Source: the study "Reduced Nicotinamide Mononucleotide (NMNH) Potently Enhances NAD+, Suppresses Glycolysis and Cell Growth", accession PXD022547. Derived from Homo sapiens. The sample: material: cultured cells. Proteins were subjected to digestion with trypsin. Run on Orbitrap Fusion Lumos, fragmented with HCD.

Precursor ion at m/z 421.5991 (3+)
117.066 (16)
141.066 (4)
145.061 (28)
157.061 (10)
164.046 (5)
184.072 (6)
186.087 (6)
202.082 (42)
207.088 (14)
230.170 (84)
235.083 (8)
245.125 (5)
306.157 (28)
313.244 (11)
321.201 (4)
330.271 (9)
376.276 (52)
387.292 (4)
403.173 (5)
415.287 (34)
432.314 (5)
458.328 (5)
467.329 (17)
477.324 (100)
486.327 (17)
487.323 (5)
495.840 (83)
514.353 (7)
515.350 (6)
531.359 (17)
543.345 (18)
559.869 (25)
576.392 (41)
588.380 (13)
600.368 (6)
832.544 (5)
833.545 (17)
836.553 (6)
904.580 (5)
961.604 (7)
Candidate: SGGAGK(tmt)VTK(tmt) (confidence 99%)
Modified residues: a TMT 6/10/11-plex tag on K6 and a TMT 6/10/11-plex tag on K9 | Formula: C49[13C]8H101N13[15N]2O16 | Mass error: -0.4 ppm | Intensity explained: 80% | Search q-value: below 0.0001 | Source protein: Elongation factor 1-alpha 2 (EEF1A2, Q05639) | Neutral mass: 1261.775 Da
Fragment annotation:
117.066: a2
145.061: b2
184.072: b3-18
186.087: internal GGA
202.082: b3
230.170: whole tag
376.276: y1
387.292: internal GK(tmt)-28
415.287: internal GK(tmt)
458.328: y4-18^2+
467.329: y4^2+
477.324: y2
486.327: internal AGK(tmt)
487.323: y5-17^2+
495.840: y5^2+
514.353: internal GK(tmt)V
531.359: y6^2+
543.345: internal GAGK(tmt)
559.869: y7^2+
576.392: y3
588.380: y8^2+